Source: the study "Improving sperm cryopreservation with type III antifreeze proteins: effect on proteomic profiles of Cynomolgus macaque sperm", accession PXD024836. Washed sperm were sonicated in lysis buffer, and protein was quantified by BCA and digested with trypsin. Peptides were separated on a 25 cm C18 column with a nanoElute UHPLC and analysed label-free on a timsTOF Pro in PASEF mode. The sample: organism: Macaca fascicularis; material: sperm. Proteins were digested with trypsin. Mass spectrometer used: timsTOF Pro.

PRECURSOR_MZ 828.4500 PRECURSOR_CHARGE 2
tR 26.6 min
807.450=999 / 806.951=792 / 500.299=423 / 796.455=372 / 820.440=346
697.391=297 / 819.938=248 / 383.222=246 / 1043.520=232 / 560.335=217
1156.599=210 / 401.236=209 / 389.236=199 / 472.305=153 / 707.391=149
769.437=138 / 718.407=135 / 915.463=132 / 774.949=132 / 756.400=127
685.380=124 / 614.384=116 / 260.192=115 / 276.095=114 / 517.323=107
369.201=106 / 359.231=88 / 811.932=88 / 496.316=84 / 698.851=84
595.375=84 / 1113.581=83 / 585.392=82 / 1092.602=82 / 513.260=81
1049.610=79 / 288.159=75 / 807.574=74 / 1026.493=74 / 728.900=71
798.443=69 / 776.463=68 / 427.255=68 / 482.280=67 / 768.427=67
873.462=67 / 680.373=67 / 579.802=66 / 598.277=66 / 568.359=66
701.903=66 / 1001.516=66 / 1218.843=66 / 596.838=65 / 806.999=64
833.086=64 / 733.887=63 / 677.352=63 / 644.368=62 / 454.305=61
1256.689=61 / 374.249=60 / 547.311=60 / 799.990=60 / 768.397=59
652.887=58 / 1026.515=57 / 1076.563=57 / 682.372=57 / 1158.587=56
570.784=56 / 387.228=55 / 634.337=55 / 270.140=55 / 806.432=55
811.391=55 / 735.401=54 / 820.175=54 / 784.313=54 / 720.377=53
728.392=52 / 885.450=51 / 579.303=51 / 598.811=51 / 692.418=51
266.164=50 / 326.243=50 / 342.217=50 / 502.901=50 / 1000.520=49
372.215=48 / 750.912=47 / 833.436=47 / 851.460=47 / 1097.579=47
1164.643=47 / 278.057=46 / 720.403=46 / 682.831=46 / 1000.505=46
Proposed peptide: LSSLVIQM[Oxidation]AHK[Carbamyl]EIK
Probability: 0.90
Molecular formula: C72H126N20O22S
Calculated monoisotopic mass: 1654.9076 Da
Intensity explained: 39%
Bonds covered: 10 of 13
Precursor neutral mass: 1654.885 Da
Assigned peaks: 260.192 [y2], 389.236 [y3], 560.335 [y4], 697.391 [y5], 768.427 [y6], 915.463 [y7], 1043.520 [y8], 1156.599 [y9], 728.392 [y12^2], 401.236 [b4], 500.299 [b5], 634.337 [b11^2], 698.851 [b12^2], 372.215 [y3-NH3], 680.373 [y5-NH3], 851.460 [y7-CH4SO], 1026.493 [y8-NH3], 513.260 [y8-H2O^2], 1092.602 [y9-CH4SO], 270.140 [b3-H2O], 383.222 [b4-H2O], 595.375 [b6-H2O], 472.305 [a5], 796.455 [parent-CH4SO^2], 819.938 [parent-NH3^2], 728.900 [y12^2 iso1], 820.440 [parent-NH3^2 iso1]